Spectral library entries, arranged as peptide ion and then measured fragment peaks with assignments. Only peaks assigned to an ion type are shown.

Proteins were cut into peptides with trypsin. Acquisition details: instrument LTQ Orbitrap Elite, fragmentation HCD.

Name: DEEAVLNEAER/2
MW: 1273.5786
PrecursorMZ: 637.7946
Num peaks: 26
175.119 115 y1
183.075 21 int EA-H2O
201.087 64 int EA
217.081 305 a2
245.076 419 b2
259.093 25 int EE
300.155 22 int EAV
304.161 33 y2
356.108 51 b3-H2O
374.119 361 b3
375.197 78 y3
427.144 69 b4-H2O
445.156 364 b4
504.240 85 y4
526.216 23 b5-H2O
544.222 67 b5
601.262 32 y5-NH3
618.282 418 y5
628.788 45 precursor-H2O(2+)
713.357 22 y6-H2O
714.339 34 y6-NH3
731.367 999 y6
830.434 544 y7
901.473 469 y8
1012.501 35 y9-H2O
1030.514 265 y9
Reliability: 99%

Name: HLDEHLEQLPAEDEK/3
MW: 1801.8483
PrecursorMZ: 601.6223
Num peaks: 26
129.102 176 y1-H2O
147.113 161 y1
223.154 91 a2
251.149 141 b2
258.143 119 y2-H2O
276.155 184 y2
316.642 317 b5(2+)
338.181 121 a3
344.659 105 y6(2+)
373.186 187 b6(2+)
391.180 94 y3
413.164 224 int PAED
437.706 389 b7(2+)
495.219 120 b4
501.734 865 b8(2+)
558.277 230 b9(2+)
632.276 341 b5
688.313 999 y6
801.401 190 y7
833.396 97 y14(2+)
874.404 122 b7
912.428 147 y8-NH3
929.452 104 y8
1002.461 119 b8
1058.497 179 y9
1115.550 196 b9
Reliability: 99%

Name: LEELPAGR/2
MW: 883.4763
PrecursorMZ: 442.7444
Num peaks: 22
141.102 20 int PA-CO
158.092 19 y1-NH3
169.096 18 int PA
175.119 95 y1
200.618 96 y4(2+)
215.138 648 a2
225.122 23 b2-H2O
232.140 26 y2
241.081 23 int EE-H2O
243.133 576 b2
259.091 56 int EE
303.177 42 y3
354.165 33 b3-H2O
372.176 307 b3
382.218 33 y4-H2O
383.203 129 y4-NH3
400.229 999 y4
513.313 352 y5
624.347 94 y6-H2O
642.356 948 y6
753.386 77 y7-H2O
771.399 370 y7
Reliability: 99%

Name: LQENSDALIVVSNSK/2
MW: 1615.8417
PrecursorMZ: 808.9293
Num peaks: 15
225.123 233 b2-NH3
242.149 858 b2
371.189 163 b3
435.219 863 y4
534.287 650 y5
633.355 738 y6
743.378 270 y14-H2O(2+)
746.442 458 y7
859.529 312 y8
930.558 291 y9
1045.584 220 y10
1132.618 337 y11
1246.650 416 y12
1375.703 999 y13
1486.727 158 y14-NH3
Reliability: 99%

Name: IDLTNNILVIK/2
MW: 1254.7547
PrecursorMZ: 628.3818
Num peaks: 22
129.102 100 y1-H2O
130.086 93 y1-NH3
147.113 272 y1
187.144 175 int LT-CO
201.123 449 a2
215.138 153 int LT
229.117 743 b2
260.196 347 y2
359.264 251 y3
455.260 75 int NNIL
472.350 248 y4
562.832 74 y10-H2O(2+)
585.431 112 y5
671.335 100 b6
699.474 195 y6
767.390 111 b7-NH3
784.418 89 b7
813.518 621 y7
897.546 99 y8-NH3
914.565 999 y8
1027.650 481 y9
1142.677 669 y10
Reliability: 99%